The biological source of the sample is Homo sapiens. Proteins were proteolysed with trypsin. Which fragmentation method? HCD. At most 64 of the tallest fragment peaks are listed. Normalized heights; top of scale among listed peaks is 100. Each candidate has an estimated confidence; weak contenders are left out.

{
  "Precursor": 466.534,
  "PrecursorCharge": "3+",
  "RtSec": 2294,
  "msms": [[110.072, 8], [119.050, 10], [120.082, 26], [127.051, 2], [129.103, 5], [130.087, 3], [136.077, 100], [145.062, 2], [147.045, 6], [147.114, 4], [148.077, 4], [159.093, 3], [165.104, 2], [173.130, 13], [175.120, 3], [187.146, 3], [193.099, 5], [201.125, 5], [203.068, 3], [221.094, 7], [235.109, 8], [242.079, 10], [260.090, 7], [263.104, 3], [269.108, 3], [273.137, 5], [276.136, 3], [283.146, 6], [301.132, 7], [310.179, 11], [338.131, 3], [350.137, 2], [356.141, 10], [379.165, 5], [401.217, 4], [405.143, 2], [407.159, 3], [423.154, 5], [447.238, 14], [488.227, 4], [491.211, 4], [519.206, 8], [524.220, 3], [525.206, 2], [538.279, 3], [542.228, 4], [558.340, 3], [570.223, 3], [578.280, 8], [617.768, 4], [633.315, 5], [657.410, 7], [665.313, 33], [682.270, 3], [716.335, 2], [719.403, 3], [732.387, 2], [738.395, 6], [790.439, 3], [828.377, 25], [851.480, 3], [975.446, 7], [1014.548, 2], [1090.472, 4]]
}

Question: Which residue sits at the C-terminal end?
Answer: Lysine (K)

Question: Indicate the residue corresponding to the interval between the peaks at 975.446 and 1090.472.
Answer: A difference of 115.026 is observed; it matches aspartate (D), residue mass 115.027.

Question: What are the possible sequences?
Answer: YGSDFYSMHYK (99%)

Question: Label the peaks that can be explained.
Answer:
147.11 y1
310.18 y2
447.24 y3
578.28 y4
665.31 y5
828.38 y6
975.45 y7
488.23 y7^2+
1090.47 y8
617.77 y10^2+
221.09 b2
423.15 b4
570.22 b5
129.10 y1-H2O
130.09 y1-NH3
405.14 b4-H2O
193.10 a2
542.23 a5
127.05 GS-H2O internal
145.06 GS internal
203.07 SD internal
235.11 DF-CO internal
242.08 GSD-H2O internal
260.09 GSD internal
263.10 DF internal
269.11 MH internal
273.14 HY-CO internal
301.13 HY internal
338.13 SMH-H2O internal
350.14 SDF internal
356.14 SMH internal
407.16 GSDF internal
519.21 YSMH internal
110.07 imm. H
120.08 imm. F
136.08 imm. Y

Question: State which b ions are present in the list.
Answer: b2, b4 and b5.

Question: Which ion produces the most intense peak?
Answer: You are looking at imm. Y at m/z 136.077, which corresponds to the immonium ion of tyrosine.

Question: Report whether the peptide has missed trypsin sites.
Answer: Missed sites: 0.